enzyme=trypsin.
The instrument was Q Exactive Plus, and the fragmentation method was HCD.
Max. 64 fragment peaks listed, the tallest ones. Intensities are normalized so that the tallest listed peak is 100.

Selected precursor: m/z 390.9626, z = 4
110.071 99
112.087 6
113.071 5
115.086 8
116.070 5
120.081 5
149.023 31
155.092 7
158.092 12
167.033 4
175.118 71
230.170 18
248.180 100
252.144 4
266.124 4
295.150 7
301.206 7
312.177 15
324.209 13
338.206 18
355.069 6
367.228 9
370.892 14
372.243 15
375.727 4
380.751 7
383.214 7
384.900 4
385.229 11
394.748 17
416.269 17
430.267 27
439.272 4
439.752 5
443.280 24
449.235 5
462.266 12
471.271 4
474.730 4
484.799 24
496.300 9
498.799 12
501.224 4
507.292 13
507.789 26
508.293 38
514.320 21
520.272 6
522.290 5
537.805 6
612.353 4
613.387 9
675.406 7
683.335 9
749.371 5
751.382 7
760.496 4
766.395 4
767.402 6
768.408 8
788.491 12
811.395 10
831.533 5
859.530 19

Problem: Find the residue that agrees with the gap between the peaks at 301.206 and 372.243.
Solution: Measured gap 71.037 versus residue mass 71.037: a match to alanine (A).

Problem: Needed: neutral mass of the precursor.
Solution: With 1.00728 as the proton mass, (m/z − 1.00728) × 4 = 1559.821 Da.

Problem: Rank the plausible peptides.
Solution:
1. (tmt)-AAAAVHQYAHHR - 99%

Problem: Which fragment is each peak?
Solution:
110.071	imm H
112.087	imm R-NH3
158.092	y1-NH3
175.118	y1
230.170	tag ion
295.150	y2-NH3
301.206	b1
312.177	y2
372.243	b2
375.727	b6(2+)
439.752	b7(2+)
443.280	b3
449.235	y3
474.730	y7(2+)
514.320	b4
520.272	y4
613.387	b5
683.335	y5
811.395	y6

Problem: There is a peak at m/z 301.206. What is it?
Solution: The peak at m/z 301.206 is b1: the first residue (A), charge 1+.

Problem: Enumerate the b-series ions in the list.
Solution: b1, b2, b3, b4, b5, b6 and b7.